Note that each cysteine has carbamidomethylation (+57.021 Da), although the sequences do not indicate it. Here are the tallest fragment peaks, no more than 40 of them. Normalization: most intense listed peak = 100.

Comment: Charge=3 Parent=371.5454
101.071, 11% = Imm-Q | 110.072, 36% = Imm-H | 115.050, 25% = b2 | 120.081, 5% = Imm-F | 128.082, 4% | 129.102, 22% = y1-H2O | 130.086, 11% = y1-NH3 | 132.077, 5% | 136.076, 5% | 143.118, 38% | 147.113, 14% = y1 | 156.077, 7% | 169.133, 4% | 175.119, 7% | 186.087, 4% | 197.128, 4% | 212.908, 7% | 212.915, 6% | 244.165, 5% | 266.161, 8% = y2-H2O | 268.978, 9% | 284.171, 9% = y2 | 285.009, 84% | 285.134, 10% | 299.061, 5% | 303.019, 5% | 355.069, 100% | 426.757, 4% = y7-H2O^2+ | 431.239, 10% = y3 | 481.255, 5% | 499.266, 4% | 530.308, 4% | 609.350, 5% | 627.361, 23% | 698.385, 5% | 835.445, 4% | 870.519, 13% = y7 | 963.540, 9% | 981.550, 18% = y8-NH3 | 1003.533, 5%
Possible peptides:
1) GGQTKPIFHK (prob. 99%)
Explained intensity: 33% | Bonds covered: 5 of 9 | Precursor neutral mass: 1111.614 Da | Termini: one end was not made by the enzyme

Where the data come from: Taxonomy: Nicotiana benthamiana. The study isolates plant Cajal bodies from Nicotiana benthamiana leaves by fluorescence-activated nuclei and particle sorting of coilin-GFP-labelled particles and profiles them by label-free proteomics against nuclear input and negative-control samples. TurboID proximity labelling with Cajal body proteins as baits, against free TurboID, complements the isolated proteome. The deposited runs are search-engine peak list partitions, each pooling spectra from all samples of one experiment. Sample details: material: leaf; extract: streptavidin-enriched biotinylated proteins; treatment: biotin labelling; method: Q Exactive HF, top7; pooled peak list. Proteins were proteolysed with trypsin. Fragment peaks have been charge-reduced to 1+ wherever their charge could be determined.